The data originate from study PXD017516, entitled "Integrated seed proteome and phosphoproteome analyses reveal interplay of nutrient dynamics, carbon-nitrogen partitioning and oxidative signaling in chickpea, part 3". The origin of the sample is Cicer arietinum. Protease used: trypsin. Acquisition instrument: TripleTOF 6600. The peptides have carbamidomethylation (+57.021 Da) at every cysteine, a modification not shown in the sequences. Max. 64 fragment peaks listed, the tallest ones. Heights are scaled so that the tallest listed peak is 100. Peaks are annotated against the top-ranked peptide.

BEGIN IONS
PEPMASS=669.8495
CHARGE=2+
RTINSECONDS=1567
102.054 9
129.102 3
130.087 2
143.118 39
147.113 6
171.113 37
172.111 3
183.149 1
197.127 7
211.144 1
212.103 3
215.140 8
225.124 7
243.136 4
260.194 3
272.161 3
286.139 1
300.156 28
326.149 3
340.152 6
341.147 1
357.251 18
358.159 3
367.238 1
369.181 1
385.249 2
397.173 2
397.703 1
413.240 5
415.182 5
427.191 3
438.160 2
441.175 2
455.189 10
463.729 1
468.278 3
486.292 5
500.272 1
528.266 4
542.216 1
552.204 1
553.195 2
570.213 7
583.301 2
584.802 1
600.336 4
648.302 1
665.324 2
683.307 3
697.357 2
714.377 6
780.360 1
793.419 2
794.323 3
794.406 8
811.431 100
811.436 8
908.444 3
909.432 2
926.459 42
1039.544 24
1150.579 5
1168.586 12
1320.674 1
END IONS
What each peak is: y1 +K at 147.113, y2 +L at 260.194, y3 +P at 357.251, y4 +E at 486.292, y5 +N at 600.336, y6 +N at 714.377, y7 +P at 811.431, y8 +D at 926.459, y8^2 at 463.729, y9 +I at 1039.544, y10 +E at 1168.586, y10^2 at 584.802, b2 +GL at 171.113, b3 +E at 300.156, b4 +I at 413.240, b5 +D at 528.266, y1-H2O at 129.102, y1-NH3 at 130.087, y4-H2O at 468.278, y6-NH3 at 697.357, y7-H2O at 793.419, y7-NH3 at 794.406, y7-NH3^2 at 397.703, y8-H2O at 908.444, y8-NH3 at 909.432, y10-H2O at 1150.579, a2 at 143.118, a3 at 272.161, a5 at 500.272, internal-PL-CO at 183.149, internal-PL at 211.144, internal-PN at 212.103, internal-LE-CO at 215.140, internal-LE-H2O at 225.124, internal-LE at 243.136, internal-PNN at 326.149, internal-EID-H2O at 340.152, internal-NEP at 341.147, internal-EID at 358.159, internal-DPNN at 441.175, internal-PNNE at 455.189, internal-PNNEPL at 665.324, imm(E) at 102.054
Plausible peptides:
1. GLEIDPNNEPLK (almost certain)
Formula: C58H95N15O21
Mass error: +1.3 ppm
Matched intensity: 88%
Source protein: Hsp70-Hsp90 organizing protein 3-like (LOC101494428, A0A1S2YXU4)
Location: 96-107
Species: Cicer arietinum
Precursor neutral mass: 1337.684 Da
Order not shown by the fragments: G1-L2